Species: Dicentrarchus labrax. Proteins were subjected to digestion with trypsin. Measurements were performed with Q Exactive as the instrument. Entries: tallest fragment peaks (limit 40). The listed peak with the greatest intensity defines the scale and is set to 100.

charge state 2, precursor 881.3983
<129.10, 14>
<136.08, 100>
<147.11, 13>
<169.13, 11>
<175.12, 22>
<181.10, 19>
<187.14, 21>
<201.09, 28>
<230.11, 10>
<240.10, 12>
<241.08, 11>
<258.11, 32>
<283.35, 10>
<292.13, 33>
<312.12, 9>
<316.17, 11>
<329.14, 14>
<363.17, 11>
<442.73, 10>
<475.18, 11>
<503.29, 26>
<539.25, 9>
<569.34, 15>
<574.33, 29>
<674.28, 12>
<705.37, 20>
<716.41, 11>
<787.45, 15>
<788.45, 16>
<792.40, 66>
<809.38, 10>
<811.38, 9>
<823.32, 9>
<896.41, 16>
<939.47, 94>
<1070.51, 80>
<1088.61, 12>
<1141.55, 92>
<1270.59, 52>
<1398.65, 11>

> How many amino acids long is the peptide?
15 residues in total.

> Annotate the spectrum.
y1 +R 175.12, y4 +TLN 503.29, y5 +A 574.33, y6 +M 705.37, y7 +S 792.40, y8 +F 939.47, y9 +M 1070.51, y10 +A 1141.55, y11 +E 1270.59, y12 +Q 1398.65, b2 +EA 201.09, b7 823.32, b4-NH3 475.18, b6-H2O 674.28, internal-QE-CO 230.11, internal-QE-H2O 240.10, internal-QE 258.11, internal-YQ 292.13, internal-QEA 329.14, internal-AYQ 363.17, immonium Y 136.08

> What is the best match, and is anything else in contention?
  EAYQEAMFSMATLNR [0.99]

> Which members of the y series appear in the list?
y1, y4, y5, y6, y7, y8, y9, y10, y11 and y12.

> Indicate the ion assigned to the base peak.
What appears at m/z 136.08 is immonium Y, namely the immonium ion of tyrosine.

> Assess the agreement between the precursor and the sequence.
Calculation gives m/z 881.4004, hence an error of -2.4 ppm.

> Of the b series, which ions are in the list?
b2 and b7.